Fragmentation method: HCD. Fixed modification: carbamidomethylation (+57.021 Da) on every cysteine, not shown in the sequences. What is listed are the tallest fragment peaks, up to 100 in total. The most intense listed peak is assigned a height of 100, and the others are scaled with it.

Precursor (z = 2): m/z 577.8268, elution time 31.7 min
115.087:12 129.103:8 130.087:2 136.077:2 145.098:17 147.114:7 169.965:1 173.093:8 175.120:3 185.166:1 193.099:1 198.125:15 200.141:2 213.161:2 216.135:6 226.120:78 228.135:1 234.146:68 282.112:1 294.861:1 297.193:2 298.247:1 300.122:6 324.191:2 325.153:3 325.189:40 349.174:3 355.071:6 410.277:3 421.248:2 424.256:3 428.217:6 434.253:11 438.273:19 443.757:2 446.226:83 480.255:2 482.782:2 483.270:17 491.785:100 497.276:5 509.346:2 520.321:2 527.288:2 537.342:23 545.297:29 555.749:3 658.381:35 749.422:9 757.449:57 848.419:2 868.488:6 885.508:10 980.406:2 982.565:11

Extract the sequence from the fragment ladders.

In neutral form, the 2+ precursor at m/z 577.8268 has a mass of 1153.639 Da.

y series, C-terminal residue first, counted from water plus a proton (19.018):
y1 147.114: +128.096 = K
y2 234.146: +87.032 = S
y3 349.174: +115.028 = D
y4 446.226: +97.052 = P
y5 545.297: +99.071 = V
y6 658.381: +113.084 = L/I
y7 757.449: +99.068 = V
y8 885.508: +128.059 = Q
y9 982.565: +97.057 = P
Beyond the last y ion, up to the whole peptide (MH+): 172.08 = a gap (could be A + T, in either order)

From a start of one proton (1.007), the b ions read from the N-terminal end:
b2 173.093: +172.086 = a gap (could be A + T, in either order)
b(n) 497.276: +324.183 = a gap, not read here

These singly charged ions give only part of the sequence: <gap 172.086>PQVLVPDSK. L is written for L/I.

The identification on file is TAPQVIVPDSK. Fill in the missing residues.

172.086: TA, 172.085 by calculation
Whole peptide: calculated 1153.634 Da, measured 1153.639.

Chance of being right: 99%
Interpreted peaks: y_9++ = 491.785, y_4 = 446.226, PQ internal = 226.120, y_2 = 234.146, y_7 = 757.449, PQV internal = 325.189, y_6 = 658.381, y_5 = 545.297, PQVIV internal = 537.342, PQVI internal = 438.273, y_9-NH3++ = 483.270, a_2 = 145.098, PQ-CO internal = 198.125, y_8-H2O++ = 434.253, y_9 = 982.565, y_8 = 885.508, b_2 = 173.093, y_1-H2O = 129.103, y_1 = 147.114, y_4-H2O = 428.217, PDS internal = 300.122, y_2-H2O = 216.135, y_8-NH3 = 868.488, b_5 = 497.276, y_3 = 349.174, QV-CO internal = 200.141, y_1-NH3 = 130.087, VI internal = 213.161, y_5-H2O = 527.288, y_9-H2O++ = 482.782, QV internal = 228.135, PDS-H2O internal = 282.112, VI-CO internal = 185.166